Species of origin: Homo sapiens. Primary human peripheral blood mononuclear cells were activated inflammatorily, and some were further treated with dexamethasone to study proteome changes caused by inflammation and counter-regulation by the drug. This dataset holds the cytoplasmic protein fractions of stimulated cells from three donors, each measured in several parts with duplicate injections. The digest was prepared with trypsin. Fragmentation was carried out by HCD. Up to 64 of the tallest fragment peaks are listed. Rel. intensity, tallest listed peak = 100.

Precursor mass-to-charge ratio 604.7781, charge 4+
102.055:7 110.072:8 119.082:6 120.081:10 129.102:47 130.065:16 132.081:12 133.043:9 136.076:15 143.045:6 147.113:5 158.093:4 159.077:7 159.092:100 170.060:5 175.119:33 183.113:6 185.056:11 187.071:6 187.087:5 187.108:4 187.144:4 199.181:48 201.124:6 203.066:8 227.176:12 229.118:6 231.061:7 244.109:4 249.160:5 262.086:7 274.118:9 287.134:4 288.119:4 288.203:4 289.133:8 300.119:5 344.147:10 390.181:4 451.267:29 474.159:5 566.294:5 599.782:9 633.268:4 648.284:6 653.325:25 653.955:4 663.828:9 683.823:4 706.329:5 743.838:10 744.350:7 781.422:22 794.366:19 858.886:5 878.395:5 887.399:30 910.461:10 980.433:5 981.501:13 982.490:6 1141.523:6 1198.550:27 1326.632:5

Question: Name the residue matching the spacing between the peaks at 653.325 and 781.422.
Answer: It works out to 128.097, which fits lysine (K) (residue mass 128.095).

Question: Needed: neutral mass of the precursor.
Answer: Result 2415.083 Da; calc: (m/z − 1.00728) × 4.

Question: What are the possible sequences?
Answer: ILDDWGETC[Carbamidomethyl]KGC[Carbamidomethyl]AEKSDYIR (prob. 0.99)

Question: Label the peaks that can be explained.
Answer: {"immonium W": 159.092, "a2": 199.181, "y1": 175.119, "y15^2": 887.399, "y3": 451.267, "y10": 1198.550, "y5": 653.325, "y6": 781.422, "y13^2": 794.366, "immonium Y": 136.076, "y8": 981.501, "b2": 227.176, "SD-H2O internal": 185.056, "y12^2": 743.838, "y7": 910.461, "LDD internal": 344.147, "immonium C(cam)": 133.043, "y11^2": 663.828, "y10^2": 599.782, "C[Carbamidomethyl]K internal": 289.133, "SD internal": 203.066, "GE-CO internal": 159.077, "TC[Carbamidomethyl] internal": 262.086, "DD internal": 231.061, "immonium E": 102.055, "y9": 1141.523, "LD-CO internal": 201.124, "LD internal": 229.118, "GE internal": 187.071, "y14^2": 858.886, "y16^2": 980.433, "y11": 1326.632, "y4": 566.294, "y15-H2O^2": 878.395, "DDWG internal": 474.159, "WG internal": 244.109, "TC[Carbamidomethyl]K internal": 390.181, "y2": 288.203, "y1-NH3": 158.093, "GET internal": 288.119, "y16^3": 653.955}

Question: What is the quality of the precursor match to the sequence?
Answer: The theoretical value, m/z 604.7782, yields a relative error of -0.1 ppm.

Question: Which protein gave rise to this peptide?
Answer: Mesencephalic astrocyte-derived neurotrophic factor (MANF, P55145), residues 143 to 162.

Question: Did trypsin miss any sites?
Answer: The count is 2, after K10 and K15.

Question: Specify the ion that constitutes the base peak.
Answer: For m/z 159.092, the assignment is immonium W: the immonium ion of tryptophan.